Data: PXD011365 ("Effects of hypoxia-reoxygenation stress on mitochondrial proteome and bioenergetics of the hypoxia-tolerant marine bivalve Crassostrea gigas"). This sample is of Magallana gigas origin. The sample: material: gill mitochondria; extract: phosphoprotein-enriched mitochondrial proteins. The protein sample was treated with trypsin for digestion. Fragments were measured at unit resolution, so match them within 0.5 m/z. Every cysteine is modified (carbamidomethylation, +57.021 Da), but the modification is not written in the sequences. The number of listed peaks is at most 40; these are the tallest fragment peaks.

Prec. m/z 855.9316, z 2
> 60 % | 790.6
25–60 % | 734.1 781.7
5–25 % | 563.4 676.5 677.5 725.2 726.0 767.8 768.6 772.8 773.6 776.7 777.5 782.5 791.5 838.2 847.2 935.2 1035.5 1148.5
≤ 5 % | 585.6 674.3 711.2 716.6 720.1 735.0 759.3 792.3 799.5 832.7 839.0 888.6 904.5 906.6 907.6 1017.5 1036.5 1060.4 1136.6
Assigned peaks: b(5) at 563.4, b(6) at 676.5, b(13)²⁺ at 734.1, b(7) at 777.5, b(14)²⁺ at 790.6, parent-H2O²⁺ at 847.2, b(8)-H2O at 888.6, b(8) at 906.6, b(8) M+1 at 907.6, y(9)-H2O at 1017.5, y(9) at 1035.5, y(9) M+1 at 1036.5, b(10) at 1136.6, y(10) at 1148.5
Interpretation: AHQLLLTEDDTDNII - firm, 99%
Modifications: none | Elemental formula: C73H119N19O28 | Protein match: EB domain-containing protein (A0A8W8NVH3) | Protein positions: 350-364 | Species: Magallana gigas | Measured neutral mass: 1709.849 Da